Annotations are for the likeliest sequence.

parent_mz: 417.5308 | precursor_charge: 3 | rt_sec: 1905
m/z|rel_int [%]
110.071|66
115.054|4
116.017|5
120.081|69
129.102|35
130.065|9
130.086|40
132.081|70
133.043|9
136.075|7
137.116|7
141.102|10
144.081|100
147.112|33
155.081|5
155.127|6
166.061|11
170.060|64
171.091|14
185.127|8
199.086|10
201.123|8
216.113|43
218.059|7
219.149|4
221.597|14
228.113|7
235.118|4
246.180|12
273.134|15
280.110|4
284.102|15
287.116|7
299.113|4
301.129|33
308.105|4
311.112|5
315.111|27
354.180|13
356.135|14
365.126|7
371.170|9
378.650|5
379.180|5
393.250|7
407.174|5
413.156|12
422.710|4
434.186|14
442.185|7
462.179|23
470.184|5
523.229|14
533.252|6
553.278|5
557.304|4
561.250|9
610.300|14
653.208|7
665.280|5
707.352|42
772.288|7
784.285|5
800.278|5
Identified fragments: 110.071 -> immonium H | 120.081 -> immonium F | 129.102 -> y(1)-H2O | 130.086 -> y(1)-NH3 | 133.043 -> immonium C(cam) | 136.075 -> immonium Y | 147.112 -> y(1) | 216.113 -> a(1) | 246.180 -> y(2) | 315.111 -> internal-PGC[Carbamidomethyl] | 354.180 -> y(6)^2+ | 365.126 -> internal-GC[Carbamidomethyl]F | 379.180 -> a(2) | 393.250 -> y(3) | 407.174 -> b(2) | 422.710 -> y(7)^2+ | 462.179 -> internal-PGC[Carbamidomethyl]F | 553.278 -> y(4) | 561.250 -> internal-PGC[Carbamidomethyl]FV | 610.300 -> y(5) | 707.352 -> y(6)
Candidate: [Carbamidomethyl]-WYHPGC[Carbamidomethyl]FVK
How sure: about even, 50%
Runners-up: WYH[Carbamidomethyl]PGC[Carbamidomethyl]FVK (less likely, 15%)
Neutral mass: 1249.571 Da

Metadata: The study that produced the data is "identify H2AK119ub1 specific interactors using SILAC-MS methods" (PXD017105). The sample material stems from Homo sapiens. The sample: strain: HEK293T; material: nuclear extract pull-down; extract: mononucleosome pull-down, in-gel digest; bait: H2AK119ub1 mononucleosome and unmodified H2A mononucleosome mixed. Digested with trypsin. Data were collected with HCD fragmentation on Q Exactive.